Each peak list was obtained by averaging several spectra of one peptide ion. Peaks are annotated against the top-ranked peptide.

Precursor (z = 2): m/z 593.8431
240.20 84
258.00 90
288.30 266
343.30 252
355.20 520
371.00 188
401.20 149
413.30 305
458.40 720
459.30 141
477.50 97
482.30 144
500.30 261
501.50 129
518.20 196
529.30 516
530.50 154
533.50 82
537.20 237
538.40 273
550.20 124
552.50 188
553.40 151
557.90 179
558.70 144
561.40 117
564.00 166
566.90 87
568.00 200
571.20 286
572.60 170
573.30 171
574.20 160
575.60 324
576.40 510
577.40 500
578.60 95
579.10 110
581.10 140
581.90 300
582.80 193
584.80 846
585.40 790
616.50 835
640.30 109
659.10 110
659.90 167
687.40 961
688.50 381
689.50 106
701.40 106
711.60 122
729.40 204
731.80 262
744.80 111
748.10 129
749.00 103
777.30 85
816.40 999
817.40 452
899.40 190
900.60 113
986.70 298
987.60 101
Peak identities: 816.40 y8, 687.40 y7, 584.80 precursor-H2O²⁺, 616.50 y6, 458.40 y4, 529.30 y5, 817.40 y8 13C, 688.50 y7 13C, 986.70 y10, 571.20 b6, 288.30 y2, 500.30 b5, 343.30 a4, 729.40 b8, 899.40 b10, 401.20 y3, 482.30 b5-H2O, 459.30 y4 13C, 900.60 b10 13C, 640.30 b7-H2O, 987.60 y10 13C, 258.00 b3, 240.20 b3-H2O
Best match: LSGLEASAGILR
Confidence: 99%
Lower-ranked matches: none close
Modifications: none
Molecular formula: C51H91N15O17
Matched intensity: 50%
Organism: Schizosaccharomyces pombe

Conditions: The sample analysed here came from Schizosaccharomyces pombe. Fragmented by CID. Fragment tolerance: 0.5 m/z.